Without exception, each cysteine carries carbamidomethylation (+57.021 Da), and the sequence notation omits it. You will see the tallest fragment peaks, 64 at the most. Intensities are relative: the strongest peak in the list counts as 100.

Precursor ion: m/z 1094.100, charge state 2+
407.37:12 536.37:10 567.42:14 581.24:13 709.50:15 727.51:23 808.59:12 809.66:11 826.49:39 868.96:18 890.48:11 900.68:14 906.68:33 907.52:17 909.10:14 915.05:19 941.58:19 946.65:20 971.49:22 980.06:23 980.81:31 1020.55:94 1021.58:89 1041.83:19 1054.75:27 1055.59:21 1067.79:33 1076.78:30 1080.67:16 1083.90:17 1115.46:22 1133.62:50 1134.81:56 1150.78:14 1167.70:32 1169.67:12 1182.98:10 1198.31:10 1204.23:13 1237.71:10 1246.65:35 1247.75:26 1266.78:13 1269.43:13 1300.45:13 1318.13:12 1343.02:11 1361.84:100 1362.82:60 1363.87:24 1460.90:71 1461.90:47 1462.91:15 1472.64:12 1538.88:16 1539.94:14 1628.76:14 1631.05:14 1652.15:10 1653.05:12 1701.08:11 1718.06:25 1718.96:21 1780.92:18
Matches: {"VELQSK[Acetyl]VDLLNQEIEFLK": "90%"}
PTMs: acetylation on K6
Formula: C99H163N23O32
Calculated monoisotopic mass: 2186.1835 Da
Share of listed intensity explained: 60%
Bond coverage: 12 of 17
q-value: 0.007
Protein match: Keratin, type II cytoskeletal 2 epidermal (KRT2, P35908)
Location: 297-314
Identified fragments: 407.37 = y3, 536.37 = y4, 567.42 = y9++, 709.50 = b6-H2O, 727.51 = b6, 808.59 = b7-H2O, 826.49 = b7, 906.68 = y7, 907.52 = y7 M+1, 941.58 = b8, 980.06 = y16++, 1020.55 = y8, 1054.75 = b9, 1055.59 = b9 M+1, 1133.62 = y9, 1150.78 = b10-NH3, 1167.70 = b10, 1246.65 = y10, 1247.75 = y10 M+1, 1361.84 = y11, 1362.82 = y11 M+1, 1460.90 = y12, 1461.90 = y12 M+1, 1538.88 = b13, 1539.94 = b13 M+1, 1631.05 = y13, 1652.15 = b14, 1653.05 = b14 M+1, 1701.08 = y14-NH3, 1718.06 = y14, 1718.96 = y14 M+1, 1780.92 = b15

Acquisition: Sampled organism(s): Arabidopsis thaliana. Enzyme: trypsin. Which instrument? LTQ Orbitrap Velos. Fragment m/z values are accurate only to about 0.5.